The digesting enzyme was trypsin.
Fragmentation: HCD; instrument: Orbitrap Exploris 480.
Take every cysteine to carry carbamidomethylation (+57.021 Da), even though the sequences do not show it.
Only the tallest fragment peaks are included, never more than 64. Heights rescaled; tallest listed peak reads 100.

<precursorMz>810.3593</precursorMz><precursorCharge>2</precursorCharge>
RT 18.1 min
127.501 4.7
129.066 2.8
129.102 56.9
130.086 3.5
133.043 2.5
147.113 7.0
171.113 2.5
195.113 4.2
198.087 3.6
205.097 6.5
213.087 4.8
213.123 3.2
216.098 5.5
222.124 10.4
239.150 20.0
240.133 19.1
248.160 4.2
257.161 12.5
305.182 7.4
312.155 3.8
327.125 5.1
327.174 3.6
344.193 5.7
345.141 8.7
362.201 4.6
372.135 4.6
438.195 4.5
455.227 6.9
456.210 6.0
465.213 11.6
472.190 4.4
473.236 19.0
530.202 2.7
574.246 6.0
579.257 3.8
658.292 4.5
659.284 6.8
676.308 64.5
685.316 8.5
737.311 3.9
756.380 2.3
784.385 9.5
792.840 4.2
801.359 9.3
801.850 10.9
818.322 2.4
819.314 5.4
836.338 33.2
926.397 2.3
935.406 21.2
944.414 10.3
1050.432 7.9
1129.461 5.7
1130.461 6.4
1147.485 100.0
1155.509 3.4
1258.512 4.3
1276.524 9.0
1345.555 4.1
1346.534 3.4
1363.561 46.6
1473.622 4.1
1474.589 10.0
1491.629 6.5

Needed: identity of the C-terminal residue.
K (lysine).

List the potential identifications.
KQSEPDVCPNCGTK (0.99)

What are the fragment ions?
1147.485 is y10, 676.308 is y6, 129.102 is y1-H2O, 1363.561 is y12, 836.338 is y7, 935.406 is y8, 239.150 is b2-H2O, 240.133 is b2-NH3, 473.236 is b4, 257.161 is b2, 465.213 is y4, 801.850 is p-NH3²⁺, 944.414 is b8, 1474.589 is y13-NH3, 784.385 is b7, 801.359 is p-H2O²⁺, 1276.524 is y11, 345.141 is internal QSE, 685.316 is b6, 1050.432 is y9, 305.182 is y3, 147.113 is y1, 455.227 is b4-H2O, 659.284 is y6-NH3, 1491.629 is y13, 1130.461 is y10-NH3, 456.210 is b4-NH3, 574.246 is y10²⁺, 344.193 is b3, 216.098 is internal QS, 819.314 is y7-NH3, 213.087 is internal PD, 372.135 is internal CPN, 658.292 is y6-H2O, 472.190 is internal PDVC, 1258.512 is y11-H2O, 248.160 is y2, 1345.555 is y12-H2O, 1473.622 is b13, 737.311 is b13²⁺, 312.155 is internal PDV, 579.257 is y5, 198.087 is internal QS-H2O, 130.086 is y1-NH3, 1346.534 is y12-NH3, 1155.509 is b10, 530.202 is internal PNCGT, 133.043 is imm C(cam), 818.322 is y7-H2O, 926.397 is b8-H2O

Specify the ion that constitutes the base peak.
The ion y10 accounts for m/z 1147.485: the last 10 residues (PDVCPNCGTK), charge 1+.

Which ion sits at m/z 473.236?
That's b4 at m/z 473.236, in other words the first 4 residues (KQSE), charge 1+.

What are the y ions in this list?
y1, y2, y3, y4, y5, y6, y7, y8, y9, y10, y11, y12 and y13.